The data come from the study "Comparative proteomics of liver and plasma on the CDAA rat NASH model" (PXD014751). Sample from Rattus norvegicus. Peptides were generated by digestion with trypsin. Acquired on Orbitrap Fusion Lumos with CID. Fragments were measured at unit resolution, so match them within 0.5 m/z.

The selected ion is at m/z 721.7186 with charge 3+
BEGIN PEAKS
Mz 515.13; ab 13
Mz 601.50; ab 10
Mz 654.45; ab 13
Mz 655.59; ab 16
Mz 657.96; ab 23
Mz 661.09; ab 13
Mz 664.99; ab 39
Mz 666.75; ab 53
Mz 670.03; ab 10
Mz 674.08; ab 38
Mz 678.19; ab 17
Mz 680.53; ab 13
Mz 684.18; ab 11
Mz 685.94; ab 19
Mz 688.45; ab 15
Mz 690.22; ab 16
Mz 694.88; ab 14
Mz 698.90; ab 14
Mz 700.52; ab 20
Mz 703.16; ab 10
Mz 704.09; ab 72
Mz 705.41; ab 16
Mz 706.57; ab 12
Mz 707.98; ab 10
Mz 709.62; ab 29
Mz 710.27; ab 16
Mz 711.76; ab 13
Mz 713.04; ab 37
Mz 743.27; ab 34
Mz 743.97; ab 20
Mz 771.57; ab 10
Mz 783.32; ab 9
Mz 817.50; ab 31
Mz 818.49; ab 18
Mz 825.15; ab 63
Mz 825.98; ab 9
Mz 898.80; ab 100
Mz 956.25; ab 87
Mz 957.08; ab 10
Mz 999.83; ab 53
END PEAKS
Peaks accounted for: 515.13: y4, 678.19: y5 +Y, 674.08: y10(2+), 654.45: b4, 817.50: b5 +Y, 601.50: b8(2+) +PWT, 743.27: b10(2+) +QR, 825.15: b11(2+) +Y, 898.80: b12(2+) +F, 956.25: b13(2+) +D, 999.83: b14(2+) +S, 818.49: b5 isotope
Proposed sequence: [+229.1629]-LLVVYPWTQRYFDSF - almost certain
Theoretical neutral mass: 2162.1404 Da
Termini: one end was not made by the enzyme